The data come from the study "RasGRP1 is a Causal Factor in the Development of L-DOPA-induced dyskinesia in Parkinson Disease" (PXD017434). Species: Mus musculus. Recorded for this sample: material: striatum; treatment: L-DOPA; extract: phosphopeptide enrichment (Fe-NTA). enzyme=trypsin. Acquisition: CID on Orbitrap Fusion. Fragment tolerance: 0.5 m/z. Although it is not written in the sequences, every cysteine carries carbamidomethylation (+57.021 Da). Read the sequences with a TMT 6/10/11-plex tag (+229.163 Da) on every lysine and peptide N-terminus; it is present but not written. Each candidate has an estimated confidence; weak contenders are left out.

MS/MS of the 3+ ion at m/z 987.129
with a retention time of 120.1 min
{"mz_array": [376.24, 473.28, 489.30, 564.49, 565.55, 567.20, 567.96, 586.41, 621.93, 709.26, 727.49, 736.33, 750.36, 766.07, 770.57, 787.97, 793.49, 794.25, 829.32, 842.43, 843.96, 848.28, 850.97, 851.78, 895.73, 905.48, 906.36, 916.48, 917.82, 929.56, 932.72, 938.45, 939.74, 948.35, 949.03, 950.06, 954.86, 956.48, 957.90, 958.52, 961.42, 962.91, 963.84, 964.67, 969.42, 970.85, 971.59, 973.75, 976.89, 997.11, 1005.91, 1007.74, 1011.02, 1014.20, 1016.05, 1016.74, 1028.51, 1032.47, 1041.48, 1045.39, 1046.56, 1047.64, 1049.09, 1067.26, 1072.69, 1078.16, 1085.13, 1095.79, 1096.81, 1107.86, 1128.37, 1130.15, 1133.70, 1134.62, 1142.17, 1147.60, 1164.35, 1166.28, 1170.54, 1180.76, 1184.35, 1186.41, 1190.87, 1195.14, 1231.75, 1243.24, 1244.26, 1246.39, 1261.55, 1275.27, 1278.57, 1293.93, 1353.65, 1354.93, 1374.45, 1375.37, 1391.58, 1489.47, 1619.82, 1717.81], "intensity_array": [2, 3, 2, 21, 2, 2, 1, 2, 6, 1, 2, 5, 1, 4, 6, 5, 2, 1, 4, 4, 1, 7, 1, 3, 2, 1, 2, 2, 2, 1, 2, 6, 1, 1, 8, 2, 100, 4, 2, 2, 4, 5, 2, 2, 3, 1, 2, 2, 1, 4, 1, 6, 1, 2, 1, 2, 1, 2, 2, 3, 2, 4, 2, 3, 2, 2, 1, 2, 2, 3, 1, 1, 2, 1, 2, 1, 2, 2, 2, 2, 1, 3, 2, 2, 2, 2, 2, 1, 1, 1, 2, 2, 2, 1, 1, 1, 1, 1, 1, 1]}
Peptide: QDEMDES(ph)DDDLDDKPSPIK (prob. 99%)
Chemical formula: C112[13C]12H199N25[15N]3O50PS; Theoretical neutral mass: 2958.3662 Da; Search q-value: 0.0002; Protein's organism: Mus musculus; Residues the ladder does not order: Q1-D2, E3-D5, E6-D12, P15-K19
Interpreted peaks: b2 at 473.28; y6^2+ at 564.49; y7^2+ at 621.93; y5 at 770.57; b5 at 848.28; prec-H3PO4^3+ at 954.86; y14-H3PO4^2+ at 1007.74; y14-H2O^2+ at 1047.64